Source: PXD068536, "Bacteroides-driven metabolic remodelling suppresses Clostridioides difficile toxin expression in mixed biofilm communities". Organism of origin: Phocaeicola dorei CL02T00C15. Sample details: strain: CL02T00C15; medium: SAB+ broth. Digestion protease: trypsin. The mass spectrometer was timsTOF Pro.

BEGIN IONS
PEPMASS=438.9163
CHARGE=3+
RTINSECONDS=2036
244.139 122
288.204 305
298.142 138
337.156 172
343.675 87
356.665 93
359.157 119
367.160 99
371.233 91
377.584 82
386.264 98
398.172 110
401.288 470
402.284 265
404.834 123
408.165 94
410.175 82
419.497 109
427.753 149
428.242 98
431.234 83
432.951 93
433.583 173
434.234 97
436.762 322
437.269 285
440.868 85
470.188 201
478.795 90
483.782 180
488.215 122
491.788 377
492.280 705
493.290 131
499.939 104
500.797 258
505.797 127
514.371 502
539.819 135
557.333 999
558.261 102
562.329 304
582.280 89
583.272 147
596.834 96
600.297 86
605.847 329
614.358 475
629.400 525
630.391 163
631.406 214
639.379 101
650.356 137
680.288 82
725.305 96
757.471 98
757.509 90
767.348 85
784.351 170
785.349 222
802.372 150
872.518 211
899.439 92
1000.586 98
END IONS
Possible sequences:
- SNLQDKDLILR, secure, 99%
PTMs: none
Elemental formula: C56H99N17O19
Monoisotopic mass: 1313.7303 Da
Precursor mass error: -2.5 ppm
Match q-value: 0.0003
Measured neutral mass: 1313.727 Da
Stretches of unproven order: L10-R11
Ions assigned:
288.204: y(2)
298.142: b(3)-NH3
343.675: b(6)(2+)
359.157: internal DKD
401.288: y(3)
427.753: y(7)-H2O(2+)
436.762: y(7)(2+)
491.788: y(8)-H2O(2+)
492.280: y(8)-NH3(2+)
500.797: y(8)(2+)
514.371: y(4)
557.333: y(9)(2+)
558.261: b(5)
605.847: y(10)-NH3(2+)
614.358: y(10)(2+)
629.400: y(5)
784.351: b(7)-NH3
872.518: y(7)
1000.586: y(8)